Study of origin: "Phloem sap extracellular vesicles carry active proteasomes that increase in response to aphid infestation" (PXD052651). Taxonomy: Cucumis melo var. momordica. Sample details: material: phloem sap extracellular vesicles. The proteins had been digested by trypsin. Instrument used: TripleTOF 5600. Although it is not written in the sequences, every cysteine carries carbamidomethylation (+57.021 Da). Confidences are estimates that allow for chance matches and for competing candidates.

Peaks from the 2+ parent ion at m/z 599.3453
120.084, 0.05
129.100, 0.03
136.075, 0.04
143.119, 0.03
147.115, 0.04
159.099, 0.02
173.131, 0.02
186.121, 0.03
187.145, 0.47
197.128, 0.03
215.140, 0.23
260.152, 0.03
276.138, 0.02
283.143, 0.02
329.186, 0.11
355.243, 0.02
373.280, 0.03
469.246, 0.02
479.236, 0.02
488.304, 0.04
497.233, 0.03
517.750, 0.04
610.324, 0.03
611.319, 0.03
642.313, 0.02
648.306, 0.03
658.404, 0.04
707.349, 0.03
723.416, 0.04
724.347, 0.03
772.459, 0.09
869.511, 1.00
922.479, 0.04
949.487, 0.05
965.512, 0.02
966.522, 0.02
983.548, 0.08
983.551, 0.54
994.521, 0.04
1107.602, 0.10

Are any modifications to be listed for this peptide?
No, there is none to report.

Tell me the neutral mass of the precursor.
With 1.00728 as the proton mass, (m/z − 1.00728) × 2 = 1196.676 Da.

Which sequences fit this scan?
TLNPNAVDLIK (confident)

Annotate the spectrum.
869.511: y8
983.551: y9
187.145: a2
215.140: b2
329.186: b3
772.459: y7
658.404: y6
147.115: y1
488.304: y4
197.128: b2-H2O
611.319: b6
610.324: internal PNAVDL
373.280: y3
966.522: y9-NH3
283.143: internal PNA

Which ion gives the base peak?
At m/z 869.511: y8, corresponding to the last 8 residues (PNAVDLIK), charge 1+.

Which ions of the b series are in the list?
b2, b3 and b6.

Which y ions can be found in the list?
y1, y3, y4, y6, y7, y8 and y9.